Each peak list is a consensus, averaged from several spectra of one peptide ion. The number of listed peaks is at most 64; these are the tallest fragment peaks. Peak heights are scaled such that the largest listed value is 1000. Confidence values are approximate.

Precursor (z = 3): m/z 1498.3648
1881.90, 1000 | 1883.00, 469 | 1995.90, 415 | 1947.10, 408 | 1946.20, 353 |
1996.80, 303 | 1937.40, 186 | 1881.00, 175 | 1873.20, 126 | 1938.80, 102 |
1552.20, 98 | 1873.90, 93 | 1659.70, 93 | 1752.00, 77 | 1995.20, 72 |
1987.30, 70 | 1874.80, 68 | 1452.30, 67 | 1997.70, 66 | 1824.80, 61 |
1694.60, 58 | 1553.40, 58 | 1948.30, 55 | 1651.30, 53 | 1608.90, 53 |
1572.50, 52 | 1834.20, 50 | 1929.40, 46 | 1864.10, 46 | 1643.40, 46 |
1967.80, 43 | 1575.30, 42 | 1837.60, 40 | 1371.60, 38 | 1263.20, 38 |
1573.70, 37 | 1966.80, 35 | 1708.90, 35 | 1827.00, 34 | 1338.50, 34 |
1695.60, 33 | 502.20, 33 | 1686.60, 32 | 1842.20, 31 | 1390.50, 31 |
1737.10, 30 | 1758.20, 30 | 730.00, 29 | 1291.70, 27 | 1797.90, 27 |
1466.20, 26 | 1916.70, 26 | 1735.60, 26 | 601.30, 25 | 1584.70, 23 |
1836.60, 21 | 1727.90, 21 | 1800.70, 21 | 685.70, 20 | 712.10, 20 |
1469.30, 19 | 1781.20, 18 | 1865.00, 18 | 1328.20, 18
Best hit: VSDTVVEPYNATLSIHQLVENTDETYCIDNEALYDICFR
Conf.: high
Mods: none
Chemical formula: C196H298N48O69S2
Intensity explained: 26%
Bonds covered: 4 of 38
Annotated peaks:
1659.70	y28^2
1881.90	y32^2
502.20	b5
601.30	b6
1824.80	y31-H2O^2
1873.20	y32-H2O^2
1938.80	y33-NH3^2
1371.60	b13-H2O
1708.90	b16-H2O

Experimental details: Sample source (organism): Rattus norvegicus. Method used for fragmentation: CID. Fragments were measured at unit resolution, so match them within 0.5 m/z.